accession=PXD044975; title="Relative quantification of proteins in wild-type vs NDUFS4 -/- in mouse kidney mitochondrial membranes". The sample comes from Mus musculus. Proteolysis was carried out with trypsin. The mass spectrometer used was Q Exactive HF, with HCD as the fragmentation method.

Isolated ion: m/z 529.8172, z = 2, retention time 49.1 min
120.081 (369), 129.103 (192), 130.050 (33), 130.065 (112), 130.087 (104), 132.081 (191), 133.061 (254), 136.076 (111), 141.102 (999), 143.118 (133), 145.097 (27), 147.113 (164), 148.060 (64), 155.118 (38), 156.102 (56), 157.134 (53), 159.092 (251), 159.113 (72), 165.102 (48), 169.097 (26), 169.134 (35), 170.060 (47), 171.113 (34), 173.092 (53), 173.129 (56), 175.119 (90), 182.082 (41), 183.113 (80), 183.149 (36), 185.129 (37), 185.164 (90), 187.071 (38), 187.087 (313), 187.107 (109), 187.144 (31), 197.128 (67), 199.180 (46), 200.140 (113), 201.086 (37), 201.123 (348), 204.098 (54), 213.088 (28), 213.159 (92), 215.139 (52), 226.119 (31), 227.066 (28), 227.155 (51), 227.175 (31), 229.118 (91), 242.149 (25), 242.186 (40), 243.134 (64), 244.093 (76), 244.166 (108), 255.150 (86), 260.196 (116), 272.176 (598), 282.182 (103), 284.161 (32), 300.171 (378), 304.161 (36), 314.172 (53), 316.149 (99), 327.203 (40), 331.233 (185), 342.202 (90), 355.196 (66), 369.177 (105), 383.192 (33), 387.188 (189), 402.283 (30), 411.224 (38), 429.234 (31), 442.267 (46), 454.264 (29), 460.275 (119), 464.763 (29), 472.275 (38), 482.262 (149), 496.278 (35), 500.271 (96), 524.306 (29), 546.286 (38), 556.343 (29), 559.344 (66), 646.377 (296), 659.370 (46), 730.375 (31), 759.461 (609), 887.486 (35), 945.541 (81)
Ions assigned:
129.10  y1-H2O
130.09  y1-NH3
147.11  y1
159.09  imm W
242.19  y2-H2O
260.20  y2
272.18  a2
300.17  b2
314.17  int(EAL)
316.15  int(SVE)
331.23  y3
387.19  int(SVEA)
429.23  int(LSVE)
442.27  y4-H2O
460.28  y4
464.76  y8-NH3²⁺
559.34  y5
646.38  y6
759.46  y7
945.54  y8
Candidates, best first:
1. LWLSVEALK	near certain
Formula: C51H83N11O13; Mass error: +2.5 ppm; Protein's organism: Mus musculus; Observed mass: 1057.620 Da; Specificity: one end was not made by the enzyme; Order not fixed by the main ion series: none